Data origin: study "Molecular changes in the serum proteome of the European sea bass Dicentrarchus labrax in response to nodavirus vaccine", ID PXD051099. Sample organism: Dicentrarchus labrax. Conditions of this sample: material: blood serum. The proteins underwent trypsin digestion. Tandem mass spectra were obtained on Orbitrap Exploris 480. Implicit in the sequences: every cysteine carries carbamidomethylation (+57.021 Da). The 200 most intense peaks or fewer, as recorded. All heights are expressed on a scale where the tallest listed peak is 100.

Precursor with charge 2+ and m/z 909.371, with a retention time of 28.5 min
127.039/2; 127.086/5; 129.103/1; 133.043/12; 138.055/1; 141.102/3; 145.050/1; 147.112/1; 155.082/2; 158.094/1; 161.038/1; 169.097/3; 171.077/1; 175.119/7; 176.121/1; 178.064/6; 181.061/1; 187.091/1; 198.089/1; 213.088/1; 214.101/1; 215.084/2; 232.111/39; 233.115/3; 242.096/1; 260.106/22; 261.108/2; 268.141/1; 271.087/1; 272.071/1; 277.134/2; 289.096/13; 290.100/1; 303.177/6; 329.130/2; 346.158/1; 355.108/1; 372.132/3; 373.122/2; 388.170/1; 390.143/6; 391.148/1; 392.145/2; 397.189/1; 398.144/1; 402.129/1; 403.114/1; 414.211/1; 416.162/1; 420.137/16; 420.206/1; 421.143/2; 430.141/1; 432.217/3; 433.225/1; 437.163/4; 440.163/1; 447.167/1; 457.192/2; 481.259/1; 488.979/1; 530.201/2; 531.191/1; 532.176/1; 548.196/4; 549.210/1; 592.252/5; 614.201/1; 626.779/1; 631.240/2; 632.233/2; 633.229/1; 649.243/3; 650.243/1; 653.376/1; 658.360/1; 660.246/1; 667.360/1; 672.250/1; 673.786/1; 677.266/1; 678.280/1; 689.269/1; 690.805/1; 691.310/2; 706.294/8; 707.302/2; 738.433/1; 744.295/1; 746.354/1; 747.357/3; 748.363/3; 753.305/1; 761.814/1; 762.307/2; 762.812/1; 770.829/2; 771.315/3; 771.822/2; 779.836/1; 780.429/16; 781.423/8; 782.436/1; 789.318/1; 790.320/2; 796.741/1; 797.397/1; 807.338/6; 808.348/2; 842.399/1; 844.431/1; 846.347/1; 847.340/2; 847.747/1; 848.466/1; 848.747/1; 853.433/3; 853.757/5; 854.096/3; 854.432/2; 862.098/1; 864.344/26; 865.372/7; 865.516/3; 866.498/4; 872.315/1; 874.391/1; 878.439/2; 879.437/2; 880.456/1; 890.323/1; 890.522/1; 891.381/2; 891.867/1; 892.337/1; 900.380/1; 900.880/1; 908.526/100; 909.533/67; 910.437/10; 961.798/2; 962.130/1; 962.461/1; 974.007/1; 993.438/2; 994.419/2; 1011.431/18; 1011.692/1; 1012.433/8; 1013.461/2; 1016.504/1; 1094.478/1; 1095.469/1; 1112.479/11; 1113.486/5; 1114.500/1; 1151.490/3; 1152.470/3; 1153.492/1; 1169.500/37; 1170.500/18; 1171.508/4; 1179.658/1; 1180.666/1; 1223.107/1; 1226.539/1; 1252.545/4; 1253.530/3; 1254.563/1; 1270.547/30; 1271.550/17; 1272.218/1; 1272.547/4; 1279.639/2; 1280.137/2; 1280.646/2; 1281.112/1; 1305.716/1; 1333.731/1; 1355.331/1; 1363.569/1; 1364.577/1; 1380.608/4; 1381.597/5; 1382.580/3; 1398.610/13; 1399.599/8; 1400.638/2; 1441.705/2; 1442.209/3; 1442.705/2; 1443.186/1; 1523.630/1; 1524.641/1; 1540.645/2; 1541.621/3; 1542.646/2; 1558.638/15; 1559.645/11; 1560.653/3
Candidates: {"CVCQTGTFGTNCEQR": "secure"}
Modifications: only the fixed ones | Calculated monoisotopic mass: 1816.7291 Da | Share of listed intensity explained: 47% | Backbone bonds with an ion: 12 of 14 | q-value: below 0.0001 | From protein: Complement component 6, duplicate 2 (LOC127370008, A0A8C4NZE6)
What each peak is:
133.04,a1+
158.09,y1-NH3+
175.12,y1+
176.12,y1+ 13C
232.11,a2+
233.12,a2+ 13C
242.10,b2-H2O+
260.11,b2+
261.11,b2+ 13C
289.10,internal CQ
290.10,internal CQ 13C
303.18,y2+
372.13,internal CQT-H2O
390.14,internal CQT
391.15,internal CQT 13C
392.15,a3+
402.13,b3-H2O+
414.21,y3-H2O+
420.14,b3+
421.14,b3+ 13C
432.22,y3+
447.17,internal CQTG
548.20,b4+
592.25,y4+
649.24,b5+
650.24,b5+ 13C
689.27,y5-NH3+
690.81,y12-H2O++
706.29,y5+
707.30,y5+ 13C
771.32,y13-NH3++
771.82,y13-NH3++ 13C
790.32,y6-NH3+
807.34,y6+
808.35,y6+ 13C
846.35,y7-H2O+
847.34,y7-NH3+
1011.43,y8+
1012.43,y8+ 13C
1094.48,y9-H2O+
1112.48,y9+
1113.49,y9+ 13C
1151.49,y10-H2O+
1152.47,y10-NH3+
1169.50,y10+
1170.50,y10+ 13C
1171.51,y10+ 13C2
1252.55,y11-H2O+
1253.53,y11-NH3+
1270.55,y11+
1271.55,y11+ 13C
1272.55,y11+ 13C2
1380.61,y12-H2O+
1398.61,y12+
1541.62,y13-NH3+
1558.64,y13+
1559.65,y13+ 13C
1560.65,y13+ 13C2